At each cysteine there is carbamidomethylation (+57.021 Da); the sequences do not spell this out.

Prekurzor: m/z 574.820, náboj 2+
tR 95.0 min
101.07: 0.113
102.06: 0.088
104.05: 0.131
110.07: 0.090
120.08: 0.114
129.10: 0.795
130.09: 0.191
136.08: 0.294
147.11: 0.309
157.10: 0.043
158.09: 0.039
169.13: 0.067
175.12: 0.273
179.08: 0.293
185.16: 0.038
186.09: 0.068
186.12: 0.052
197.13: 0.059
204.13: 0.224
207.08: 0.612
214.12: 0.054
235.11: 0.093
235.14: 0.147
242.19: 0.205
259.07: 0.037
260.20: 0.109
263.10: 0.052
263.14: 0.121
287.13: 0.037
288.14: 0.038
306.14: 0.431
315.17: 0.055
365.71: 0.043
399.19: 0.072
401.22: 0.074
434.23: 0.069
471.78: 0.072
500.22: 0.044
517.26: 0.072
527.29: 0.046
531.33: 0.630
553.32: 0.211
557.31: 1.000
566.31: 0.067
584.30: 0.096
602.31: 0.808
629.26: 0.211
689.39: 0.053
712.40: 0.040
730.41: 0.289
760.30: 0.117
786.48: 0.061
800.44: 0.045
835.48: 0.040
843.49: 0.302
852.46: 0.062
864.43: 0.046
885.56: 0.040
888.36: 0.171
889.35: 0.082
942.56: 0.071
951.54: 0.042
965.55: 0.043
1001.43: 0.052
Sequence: (carb)-YVLKPATEGK
Conf.: 99%
Modified residues: carbamylation on the N-terminus
Molecular formula: C52H85N13O16
Calculated monoisotopic mass: 1147.6237 Da
Matched intensity: 54%
Neutral mass: 1147.625 Da
Peak identities:
E immonium	102.06
y1-H2O	129.10
y1-NH3	130.09
Y immonium	136.08
y1	147.11
a1	179.08
y2-H2O	186.12
y2	204.13
b1	207.08
LK internal	242.19
b2	306.14
y3-H2O	315.17
y7^2	365.71
PATE internal	399.19
b3-H2O	401.22
y4	434.23
y9^2	471.78
prec-NH3^2	566.31
y6-H2O	584.30
y6	602.31
y7-H2O	712.40
y7	730.41
y8	843.49
y9	942.56

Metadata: Species: Homo sapiens. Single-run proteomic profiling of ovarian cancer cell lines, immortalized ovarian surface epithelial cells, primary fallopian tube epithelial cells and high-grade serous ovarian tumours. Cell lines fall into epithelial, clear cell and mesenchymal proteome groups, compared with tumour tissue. Conditions of this sample: material: cell line; strain: KURAMOCHI. The digesting enzyme was trypsin. The fragmentation method was HCD.